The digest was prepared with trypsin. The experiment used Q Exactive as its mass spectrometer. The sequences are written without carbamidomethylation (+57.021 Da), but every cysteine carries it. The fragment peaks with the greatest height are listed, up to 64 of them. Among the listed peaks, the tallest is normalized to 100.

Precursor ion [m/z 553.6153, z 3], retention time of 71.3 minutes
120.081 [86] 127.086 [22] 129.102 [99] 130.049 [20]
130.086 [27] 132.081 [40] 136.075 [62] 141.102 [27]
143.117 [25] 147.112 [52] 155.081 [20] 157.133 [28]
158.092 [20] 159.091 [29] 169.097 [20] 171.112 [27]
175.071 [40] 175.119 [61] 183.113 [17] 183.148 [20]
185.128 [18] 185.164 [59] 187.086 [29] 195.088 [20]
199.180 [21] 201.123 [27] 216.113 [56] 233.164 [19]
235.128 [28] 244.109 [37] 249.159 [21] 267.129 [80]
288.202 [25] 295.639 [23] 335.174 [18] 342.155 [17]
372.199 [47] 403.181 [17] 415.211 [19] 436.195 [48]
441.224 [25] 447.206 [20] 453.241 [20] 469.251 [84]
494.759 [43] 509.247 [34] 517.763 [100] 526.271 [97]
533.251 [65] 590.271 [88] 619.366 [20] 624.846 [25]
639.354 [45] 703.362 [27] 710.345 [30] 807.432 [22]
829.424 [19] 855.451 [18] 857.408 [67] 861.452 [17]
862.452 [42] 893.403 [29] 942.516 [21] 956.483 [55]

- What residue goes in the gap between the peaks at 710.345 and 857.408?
  It works out to 147.063, which fits phenylalanine (F) (residue mass 147.068).

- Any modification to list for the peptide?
  Reportable modification: yes; oxidation on M14.

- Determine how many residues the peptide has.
  16 amino acid residues.

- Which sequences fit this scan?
  DSSLIHGFVLGPGM[+15.9949]GR, very strong

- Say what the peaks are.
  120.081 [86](Imm-F) 127.086 [22](unassigned) 129.102 [99](unassigned) 130.049 [20](unassigned)
130.086 [27](unassigned) 132.081 [40](unassigned) 136.075 [62](unassigned) 141.102 [27](unassigned)
143.117 [25](unassigned) 147.112 [52](unassigned) 155.081 [20](unassigned) 157.133 [28](unassigned)
158.092 [20](y1-NH3+) 159.091 [29](unassigned) 169.097 [20](unassigned) 171.112 [27](unassigned)
175.071 [40](a2+) 175.119 [61](y1+) 183.113 [17](unassigned) 183.148 [20](unassigned)
185.128 [18](unassigned) 185.164 [59](unassigned) 187.086 [29](unassigned) 195.088 [20](unassigned)
199.180 [21](unassigned) 201.123 [27](unassigned) 216.113 [56](unassigned) 233.164 [19](unassigned)
235.128 [28](y5-CH4SO++) 244.109 [37](unassigned) 249.159 [21](unassigned) 267.129 [80](y5++)
288.202 [25](unassigned) 295.639 [23](y6++) 335.174 [18](unassigned) 342.155 [17](int HGF)
372.199 [47](y4-CH4SO+) 403.181 [17](b4+) 415.211 [19](unassigned) 436.195 [48](y4+)
441.224 [25](int HGFV) 447.206 [20](unassigned) 453.241 [20](unassigned) 469.251 [84](y5-CH4SO+)
494.759 [43](unassigned) 509.247 [34](unassigned) 517.763 [100](unassigned) 526.271 [97](y6-CH4SO+)
533.251 [65](y5+) 590.271 [88](y6+) 619.366 [20](unassigned) 624.846 [25](unassigned)
639.354 [45](y7-CH4SO+) 703.362 [27](y7+) 710.345 [30](b7+) 807.432 [22](unassigned)
829.424 [19](a8+) 855.451 [18](unassigned) 857.408 [67](b8+) 861.452 [17](unassigned)
862.452 [42](unassigned) 893.403 [29](unassigned) 942.516 [21](y10-CH4SO+) 956.483 [55](b9+)

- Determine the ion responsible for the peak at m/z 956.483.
  m/z: 956.483 | Ion: b9+ | Description: the first 9 residues (DSSLIHGFV), charge 1+

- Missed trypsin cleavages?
  No.